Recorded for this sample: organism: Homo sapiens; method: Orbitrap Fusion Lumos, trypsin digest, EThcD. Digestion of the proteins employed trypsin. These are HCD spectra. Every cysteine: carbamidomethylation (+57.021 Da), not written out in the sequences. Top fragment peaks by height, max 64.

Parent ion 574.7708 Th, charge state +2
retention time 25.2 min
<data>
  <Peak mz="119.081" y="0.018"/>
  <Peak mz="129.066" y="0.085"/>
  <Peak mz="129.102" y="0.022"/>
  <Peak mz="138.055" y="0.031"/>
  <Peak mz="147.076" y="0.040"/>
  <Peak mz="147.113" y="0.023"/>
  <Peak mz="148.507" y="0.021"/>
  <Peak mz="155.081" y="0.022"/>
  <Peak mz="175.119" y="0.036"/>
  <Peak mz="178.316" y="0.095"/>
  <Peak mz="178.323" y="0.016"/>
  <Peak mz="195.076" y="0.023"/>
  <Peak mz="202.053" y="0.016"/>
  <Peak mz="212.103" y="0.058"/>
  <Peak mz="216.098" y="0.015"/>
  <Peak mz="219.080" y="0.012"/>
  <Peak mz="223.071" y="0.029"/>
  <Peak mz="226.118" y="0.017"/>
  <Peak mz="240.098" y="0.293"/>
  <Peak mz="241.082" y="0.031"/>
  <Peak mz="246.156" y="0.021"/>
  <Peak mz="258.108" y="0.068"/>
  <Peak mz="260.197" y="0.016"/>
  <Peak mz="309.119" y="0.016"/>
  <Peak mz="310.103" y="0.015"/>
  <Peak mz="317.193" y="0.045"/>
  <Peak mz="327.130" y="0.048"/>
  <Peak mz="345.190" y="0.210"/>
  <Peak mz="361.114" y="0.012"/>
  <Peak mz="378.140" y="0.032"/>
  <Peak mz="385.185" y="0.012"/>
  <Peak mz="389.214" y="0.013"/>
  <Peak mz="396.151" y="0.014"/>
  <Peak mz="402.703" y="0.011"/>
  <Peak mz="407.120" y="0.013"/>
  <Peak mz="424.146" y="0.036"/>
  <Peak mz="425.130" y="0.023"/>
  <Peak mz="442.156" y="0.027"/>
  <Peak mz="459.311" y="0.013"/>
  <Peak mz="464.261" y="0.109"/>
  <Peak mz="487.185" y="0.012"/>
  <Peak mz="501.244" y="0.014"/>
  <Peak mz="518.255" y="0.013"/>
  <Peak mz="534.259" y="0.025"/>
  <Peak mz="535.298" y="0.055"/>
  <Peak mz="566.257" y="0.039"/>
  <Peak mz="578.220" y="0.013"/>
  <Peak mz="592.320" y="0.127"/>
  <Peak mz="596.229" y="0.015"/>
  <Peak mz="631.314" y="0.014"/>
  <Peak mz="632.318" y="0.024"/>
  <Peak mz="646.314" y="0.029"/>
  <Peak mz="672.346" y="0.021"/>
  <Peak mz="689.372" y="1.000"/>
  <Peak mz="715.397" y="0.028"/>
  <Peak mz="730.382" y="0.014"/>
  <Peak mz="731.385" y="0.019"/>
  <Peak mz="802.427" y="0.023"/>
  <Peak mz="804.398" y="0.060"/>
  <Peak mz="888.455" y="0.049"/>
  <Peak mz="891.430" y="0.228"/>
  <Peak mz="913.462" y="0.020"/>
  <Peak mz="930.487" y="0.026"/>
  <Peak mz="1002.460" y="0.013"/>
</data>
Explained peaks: internal GA 129.066, internal PG 155.081, y1 175.119, internal QS 216.098, internal PGA 226.118, b2-H2O 240.098, b2-NH3 241.082, y2 246.156, b2 258.108, y3 317.193, b3-H2O 327.130, y7(2+) 345.190, y8(2+) 402.703, b4-H2O 442.156, y4 464.261, y10-H2O(2+) 501.244, y5 535.298, prec-NH3(2+) 566.257, y6 592.320, b6-H2O 596.229, y7-NH3 672.346, y7 689.372, y8 804.398, y9 891.430, y10-NH3 1002.460
Leading candidate: EQSDPGAFAAR
Probability: 99%
Mods: none
Precursor mass error: +1.1 ppm
Bond coverage: 9 of 10
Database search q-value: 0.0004
Neutral mass: 1147.527 Da